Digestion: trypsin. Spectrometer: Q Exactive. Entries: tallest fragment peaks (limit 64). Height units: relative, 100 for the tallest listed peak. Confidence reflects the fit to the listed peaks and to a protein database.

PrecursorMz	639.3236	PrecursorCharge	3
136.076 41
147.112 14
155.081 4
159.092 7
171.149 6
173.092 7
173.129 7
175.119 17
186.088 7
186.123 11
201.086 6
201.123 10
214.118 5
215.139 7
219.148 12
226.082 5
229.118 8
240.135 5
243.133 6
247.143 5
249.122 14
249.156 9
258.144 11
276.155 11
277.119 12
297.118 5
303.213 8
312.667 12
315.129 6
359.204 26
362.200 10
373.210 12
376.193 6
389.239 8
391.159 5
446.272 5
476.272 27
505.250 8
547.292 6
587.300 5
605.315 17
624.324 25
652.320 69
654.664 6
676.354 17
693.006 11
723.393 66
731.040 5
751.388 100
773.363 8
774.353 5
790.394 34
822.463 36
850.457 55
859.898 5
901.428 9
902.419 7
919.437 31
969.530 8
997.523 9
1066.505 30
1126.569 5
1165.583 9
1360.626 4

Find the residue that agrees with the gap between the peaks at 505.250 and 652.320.
Gap of 147.070 observed, consistent with residue mass 147.068 for phenylalanine (F).

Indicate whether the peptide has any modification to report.
No, nothing to report.

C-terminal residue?
K (lysine).

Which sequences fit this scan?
{"SRGFGFVVFENAESLEK": "firm, 99%"}

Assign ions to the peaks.
751.388	b7
652.320	b6
723.393	a7
850.457	b8
822.463	a8
790.394	y7
919.437	y8
1066.505	y9
476.272	y4
624.324	a6
605.315	y5
676.354	y6
147.112	y1
249.122	internal FE-CO
277.119	internal FE
219.148	internal FV-CO
276.155	y2
258.144	y2-H2O
201.123	internal SL
997.523	b9
1165.583	y10
901.428	y8-H2O
773.363	y7-NH3
505.250	b5
389.239	y3
969.530	a9
173.129	internal SL-CO
186.088	internal NA
902.419	y8-NH3
215.139	internal LE-CO
173.092	internal AE-CO
201.086	internal AE
243.133	internal LE
315.129	internal ENA
587.300	y5-H2O
297.118	internal ENA-H2O
1126.569	b10
391.159	internal FEN
247.143	internal FV